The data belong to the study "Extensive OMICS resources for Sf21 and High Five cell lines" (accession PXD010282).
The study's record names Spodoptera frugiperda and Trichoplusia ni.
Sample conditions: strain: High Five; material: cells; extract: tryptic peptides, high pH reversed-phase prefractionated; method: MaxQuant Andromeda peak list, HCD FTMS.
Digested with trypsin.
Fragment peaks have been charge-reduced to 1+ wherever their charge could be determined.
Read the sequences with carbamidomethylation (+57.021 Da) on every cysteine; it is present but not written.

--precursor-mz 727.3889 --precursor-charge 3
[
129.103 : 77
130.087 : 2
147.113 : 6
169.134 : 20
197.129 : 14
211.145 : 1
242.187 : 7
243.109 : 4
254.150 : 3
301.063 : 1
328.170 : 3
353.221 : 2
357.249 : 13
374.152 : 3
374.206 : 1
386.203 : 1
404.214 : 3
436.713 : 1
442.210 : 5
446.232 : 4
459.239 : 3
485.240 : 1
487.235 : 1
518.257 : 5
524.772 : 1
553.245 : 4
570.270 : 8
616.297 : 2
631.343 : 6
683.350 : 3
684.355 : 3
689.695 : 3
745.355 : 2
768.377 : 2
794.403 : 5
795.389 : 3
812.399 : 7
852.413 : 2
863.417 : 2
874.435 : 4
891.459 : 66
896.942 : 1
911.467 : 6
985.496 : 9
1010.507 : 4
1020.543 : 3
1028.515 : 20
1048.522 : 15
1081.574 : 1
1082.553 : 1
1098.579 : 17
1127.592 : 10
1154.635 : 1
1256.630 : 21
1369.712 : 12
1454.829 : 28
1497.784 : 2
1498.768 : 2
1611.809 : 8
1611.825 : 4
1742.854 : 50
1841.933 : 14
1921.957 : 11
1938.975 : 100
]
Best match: IKPVMNQIEVHPYLNQEK
Conf.: 99%
Formula: C98H158N26O28S | Precursor mass error: -0.5 ppm | Backbone bonds with an ion: 16 of 17 | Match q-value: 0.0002 | Organism: Trichoplusia ni | Order not fixed by the main ion series: Q16-E17
Assignments:
147.113	y1
404.214	y3
518.257	y4
631.343	y5
794.403	y6
891.459	y7
446.232	y7 2+
1028.515	y8
1127.592	y9
1256.630	y10
1369.712	y11
1497.784	y12
1611.809	y13
1742.854	y14
1841.933	y15
1938.975	y16
689.695	y17 3+
242.187	b2
129.103	y1-H2O
130.087	y1-NH3
386.203	y3-H2O
874.435	y7-NH3
1010.507	y8-H2O
863.417	y14-NH3 2+
1921.957	y16-NH3
211.145	b4-NH3 2+
169.134	internal-PV-CO
197.129	internal-PV
243.109	internal-NQ
328.170	internal-PVM
374.152	internal-MNQ
374.206	internal-PYL
442.210	internal-PVMN
487.235	internal-MNQI
570.270	internal-PVMNQ
683.350	internal-PVMNQI
745.355	internal-PYLNQE